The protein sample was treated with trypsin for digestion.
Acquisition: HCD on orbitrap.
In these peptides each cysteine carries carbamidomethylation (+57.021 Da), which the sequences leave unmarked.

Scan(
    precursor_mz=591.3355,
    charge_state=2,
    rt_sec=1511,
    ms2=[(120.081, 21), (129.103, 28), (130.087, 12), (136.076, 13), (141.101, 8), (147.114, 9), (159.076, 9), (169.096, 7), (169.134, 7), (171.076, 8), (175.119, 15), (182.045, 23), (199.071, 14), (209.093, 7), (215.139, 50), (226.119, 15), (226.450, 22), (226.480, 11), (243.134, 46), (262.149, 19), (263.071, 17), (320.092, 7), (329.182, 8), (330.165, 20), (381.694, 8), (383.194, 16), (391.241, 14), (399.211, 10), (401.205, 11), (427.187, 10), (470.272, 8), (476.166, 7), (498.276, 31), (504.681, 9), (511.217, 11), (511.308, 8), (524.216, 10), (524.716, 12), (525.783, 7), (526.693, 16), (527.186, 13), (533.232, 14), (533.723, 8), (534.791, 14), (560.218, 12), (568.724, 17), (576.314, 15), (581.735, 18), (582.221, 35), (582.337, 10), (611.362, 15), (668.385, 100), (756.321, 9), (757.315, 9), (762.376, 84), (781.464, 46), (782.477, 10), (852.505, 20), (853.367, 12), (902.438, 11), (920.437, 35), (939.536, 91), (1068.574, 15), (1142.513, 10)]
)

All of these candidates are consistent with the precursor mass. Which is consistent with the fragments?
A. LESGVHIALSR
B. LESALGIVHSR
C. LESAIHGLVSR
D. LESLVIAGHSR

(B)

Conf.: 99%
Peak annotations: 175.119 (y1), 262.149 (y2), 399.211 (y3), 498.276 (y4), 611.362 (y5), 668.385 (y6), 781.464 (y7), 391.241 (y7^2), 852.505 (y8), 939.536 (y9), 470.272 (y9^2), 1068.574 (y10), 534.791 (y10^2), 243.134 (b2), 330.165 (b3), 401.205 (b4), 525.783 (y10-H2O^2), 383.194 (b4-H2O), 215.139 (a2), 582.337 (precursor-H2O^2), 159.076 (int(SA)), 329.182 (int(SALG))